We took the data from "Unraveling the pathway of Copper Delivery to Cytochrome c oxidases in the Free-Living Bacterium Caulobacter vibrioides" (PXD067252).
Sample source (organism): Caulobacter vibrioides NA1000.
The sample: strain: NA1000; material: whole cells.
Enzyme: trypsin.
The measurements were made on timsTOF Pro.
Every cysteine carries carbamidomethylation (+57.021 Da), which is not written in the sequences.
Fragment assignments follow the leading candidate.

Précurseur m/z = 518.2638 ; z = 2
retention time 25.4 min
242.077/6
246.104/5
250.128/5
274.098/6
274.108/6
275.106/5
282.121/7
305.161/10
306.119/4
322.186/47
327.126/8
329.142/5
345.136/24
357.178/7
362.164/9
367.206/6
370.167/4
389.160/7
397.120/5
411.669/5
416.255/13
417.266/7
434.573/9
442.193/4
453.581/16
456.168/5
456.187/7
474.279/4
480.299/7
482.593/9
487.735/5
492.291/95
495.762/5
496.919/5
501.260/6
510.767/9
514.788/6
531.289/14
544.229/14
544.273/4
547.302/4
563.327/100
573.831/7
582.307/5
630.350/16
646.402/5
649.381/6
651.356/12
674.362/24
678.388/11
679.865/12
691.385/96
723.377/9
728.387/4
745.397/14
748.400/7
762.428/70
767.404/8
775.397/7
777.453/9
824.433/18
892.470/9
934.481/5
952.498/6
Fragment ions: 322.186 -> y2 | 492.291 -> y4 | 563.327 -> y5 | 691.385 -> y6 | 762.428 -> y7 | 274.108 -> b3 | 345.136 -> b4 | 544.229 -> b6 | 305.161 -> y2-NH3 | 474.279 -> y4-H2O | 674.362 -> y6-NH3 | 745.397 -> y7-NH3 | 327.126 -> b4-H2O | 456.168 -> b5-NH3 | 246.104 -> a3 | 329.142 -> int(EAQ)
Candidates:
* SGEAQAGIFR - 0.99
Modified residues: none
Chemical formula: C44H70N14O15
Precursor mass error: -1.4 ppm
Intensity explained: 59%
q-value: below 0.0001
Precursor neutral mass: 1034.513 Da
Stretches of unproven order: S1-E3, G7-I8, F9-R10